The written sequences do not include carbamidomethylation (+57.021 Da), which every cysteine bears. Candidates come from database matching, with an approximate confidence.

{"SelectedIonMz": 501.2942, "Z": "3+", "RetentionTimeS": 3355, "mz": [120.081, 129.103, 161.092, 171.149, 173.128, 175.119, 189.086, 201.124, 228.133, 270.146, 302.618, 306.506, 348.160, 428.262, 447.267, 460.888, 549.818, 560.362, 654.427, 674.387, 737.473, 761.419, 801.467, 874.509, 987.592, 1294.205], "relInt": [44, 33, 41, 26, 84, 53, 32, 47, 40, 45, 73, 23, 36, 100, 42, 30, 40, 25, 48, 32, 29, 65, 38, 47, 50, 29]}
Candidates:
- STVVQLLSNIGSKR | 0.99
Elemental formula: C64H116N20O21
Calculated mass: 1500.8624 Da
Mass error: -1.1 ppm
Bonds covered: 7 of 13
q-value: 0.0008
Taxon: Aspergillus brasiliensis
Measured neutral mass: 1500.861 Da
Order not fixed by the main ion series: S1-T2, V3-Q5, N9-I10, G11-K13
Fragment matches:
* 173.128 = internal TV-CO
* 761.419 = y7
* 175.119 = y1
* 987.592 = y9
* 874.509 = y8
* 201.124 = internal TV
* 270.146 = b3-H2O
* 447.267 = y4
* 161.092 = a2
* 549.818 = y10-NH3^2
* 228.133 = internal VQ
* 674.387 = y6
* 189.086 = b2

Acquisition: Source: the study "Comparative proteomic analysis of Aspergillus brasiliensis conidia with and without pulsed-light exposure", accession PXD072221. organism=Aspergillus brasiliensis CBS 101740. Protease for the digest: trypsin. The peptides were measured on Q Exactive HF.